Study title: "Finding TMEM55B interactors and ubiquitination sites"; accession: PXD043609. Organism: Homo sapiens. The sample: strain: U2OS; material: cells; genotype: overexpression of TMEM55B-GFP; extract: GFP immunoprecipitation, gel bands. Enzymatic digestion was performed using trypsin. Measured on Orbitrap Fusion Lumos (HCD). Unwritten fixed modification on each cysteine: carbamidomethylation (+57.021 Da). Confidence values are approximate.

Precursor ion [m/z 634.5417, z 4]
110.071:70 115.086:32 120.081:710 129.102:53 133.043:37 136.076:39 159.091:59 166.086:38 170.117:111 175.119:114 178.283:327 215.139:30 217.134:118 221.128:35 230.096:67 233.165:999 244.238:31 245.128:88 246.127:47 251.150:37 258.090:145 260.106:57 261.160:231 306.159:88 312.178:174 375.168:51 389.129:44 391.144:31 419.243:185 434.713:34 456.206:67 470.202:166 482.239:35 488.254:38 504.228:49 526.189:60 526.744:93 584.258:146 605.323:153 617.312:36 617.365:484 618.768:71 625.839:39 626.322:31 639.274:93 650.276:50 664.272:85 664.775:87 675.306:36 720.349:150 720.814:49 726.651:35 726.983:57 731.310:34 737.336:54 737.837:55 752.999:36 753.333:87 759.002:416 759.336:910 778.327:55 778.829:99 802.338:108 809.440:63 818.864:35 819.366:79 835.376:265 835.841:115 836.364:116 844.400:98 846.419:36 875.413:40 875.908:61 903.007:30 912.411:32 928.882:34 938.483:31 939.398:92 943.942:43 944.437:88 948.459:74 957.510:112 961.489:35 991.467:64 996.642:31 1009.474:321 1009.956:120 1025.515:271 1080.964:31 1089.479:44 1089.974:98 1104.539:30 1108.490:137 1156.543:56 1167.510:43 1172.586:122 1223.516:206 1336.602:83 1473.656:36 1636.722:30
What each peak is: y1 (175.119); y2 (306.159); y3 (419.243); y4 (605.323); y5 (720.349); y6 (835.376); y7 (948.459); y8 (1108.490); y9 (1223.516); y10 (1336.602); y11 (1473.656); y11++ (737.336); y12 (1636.722); y12++ (818.864); y13++ (875.413); y14++ (943.942); y16++ (1089.479); y16+++ (726.651); y17+++ (759.002); b2 (261.160); y16-NH3++ (1080.964); a2 (233.165); internal PC-CO (230.096); internal HI (251.150); internal PC (258.090); internal PCM (389.129); internal PCMH (526.189); internal PCMHI (639.274); internal PCMHIY (802.338); H immonium (110.071); F immonium (120.081); C(cam) immonium (133.043); Y immonium (136.076); W immonium (159.091); y16+++ 13C (726.983); y11++ 13C (737.837); y17+++ 13C (759.336); y13++ 13C (875.908); y14++ 13C (944.437); y16++ 13C (1089.974)
First choice: FLPCMHIYHLDCIDDWLMR
P(correct): 99%
Other contenders: none close
Modifications: only the fixed ones; Monoisotopic mass: 2534.1367 Da; Error: +0.4 ppm; Explained intensity: 55%; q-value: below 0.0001; From protein: RING finger protein 11 (RNF11, Q9Y3C5); Protein positions: 114-132; Observed mass: 2534.138 Da